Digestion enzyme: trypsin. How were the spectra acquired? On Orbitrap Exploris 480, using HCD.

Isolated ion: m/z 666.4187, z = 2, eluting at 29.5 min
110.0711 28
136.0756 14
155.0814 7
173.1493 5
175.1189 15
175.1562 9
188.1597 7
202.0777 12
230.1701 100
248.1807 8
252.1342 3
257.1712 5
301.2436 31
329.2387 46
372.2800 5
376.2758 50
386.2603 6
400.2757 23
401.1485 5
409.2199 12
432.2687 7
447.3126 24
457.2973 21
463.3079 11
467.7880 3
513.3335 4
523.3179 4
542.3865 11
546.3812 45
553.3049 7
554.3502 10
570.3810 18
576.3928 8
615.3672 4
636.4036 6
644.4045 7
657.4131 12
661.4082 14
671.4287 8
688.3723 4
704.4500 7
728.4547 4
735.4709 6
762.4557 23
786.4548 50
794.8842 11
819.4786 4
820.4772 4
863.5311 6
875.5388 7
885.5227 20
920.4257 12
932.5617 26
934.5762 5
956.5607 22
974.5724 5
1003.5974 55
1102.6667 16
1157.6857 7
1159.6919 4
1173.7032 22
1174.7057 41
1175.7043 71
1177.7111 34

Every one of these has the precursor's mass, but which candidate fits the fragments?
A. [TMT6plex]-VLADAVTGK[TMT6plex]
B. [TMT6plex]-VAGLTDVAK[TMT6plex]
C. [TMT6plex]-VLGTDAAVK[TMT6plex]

B
The b and y ion matches total 6 for A, 16 for B and 6 for C.

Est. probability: 99%
Assigned peaks: 230.17 = intact tag; 301.24 = a1+; 329.24 = b1+; 372.28 = a2+; 376.28 = y1+; 400.28 = b2+; 447.31 = y2+; 457.30 = b3+; 542.39 = a4+; 546.38 = y3+; 570.38 = b4+; 657.41 = precursor-H2O++; 661.41 = y4+; 671.43 = b5+; 762.46 = y5+; 786.45 = b6+; 875.54 = y6+; 885.52 = b7+; 932.56 = y7+; 956.56 = b8+; 1003.60 = y8+